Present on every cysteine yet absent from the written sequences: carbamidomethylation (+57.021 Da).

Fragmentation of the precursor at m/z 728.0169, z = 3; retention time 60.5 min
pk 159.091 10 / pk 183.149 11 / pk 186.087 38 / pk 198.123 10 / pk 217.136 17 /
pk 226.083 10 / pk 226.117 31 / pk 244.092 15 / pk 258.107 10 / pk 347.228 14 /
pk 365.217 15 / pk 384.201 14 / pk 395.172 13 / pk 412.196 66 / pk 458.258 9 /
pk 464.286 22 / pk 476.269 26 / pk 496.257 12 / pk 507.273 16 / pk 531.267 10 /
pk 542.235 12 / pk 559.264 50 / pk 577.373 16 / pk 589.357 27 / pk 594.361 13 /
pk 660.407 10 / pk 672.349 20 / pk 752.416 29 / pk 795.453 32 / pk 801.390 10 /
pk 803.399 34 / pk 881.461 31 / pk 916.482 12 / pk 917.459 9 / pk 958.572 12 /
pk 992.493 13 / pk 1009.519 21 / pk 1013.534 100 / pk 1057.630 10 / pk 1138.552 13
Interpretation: [Delta:H(2)C(2)]-QAWFIENEEQEYIETVK
Conf.: 90%
PTMs: an acetaldehyde adduct on the N-terminus; Monoisotopic mass: 2181.0266 Da; Share of listed intensity explained: 56%; Residues the ladder does not order: Q1-A2, N7-E8, T15-K17
Interpreted peaks:
b3 412.196
b4 559.264
b2 226.117
y7 881.461
y6 752.416
y5 589.357
y4 476.269
y8 1009.519
b5 672.349
internal EN 244.092
a3 384.201
y3 347.228
y8-NH3 992.493
y9 1138.552
b3-NH3 395.172
b4-NH3 542.235
y8-H2O²⁺ 496.257
a4 531.267
a2 198.123
imm(W) 159.091
internal EN-H2O 226.083
internal EQ 258.107
b6 801.390
y4-H2O 458.258

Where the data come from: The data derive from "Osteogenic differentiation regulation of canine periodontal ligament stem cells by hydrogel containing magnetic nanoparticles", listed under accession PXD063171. Organism of origin: Canis lupus lupus. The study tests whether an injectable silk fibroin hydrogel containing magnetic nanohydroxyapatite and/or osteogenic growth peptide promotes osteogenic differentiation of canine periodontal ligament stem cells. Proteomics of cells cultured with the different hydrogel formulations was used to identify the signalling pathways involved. The enzyme used for digestion was trypsin. Recorded on Q Exactive.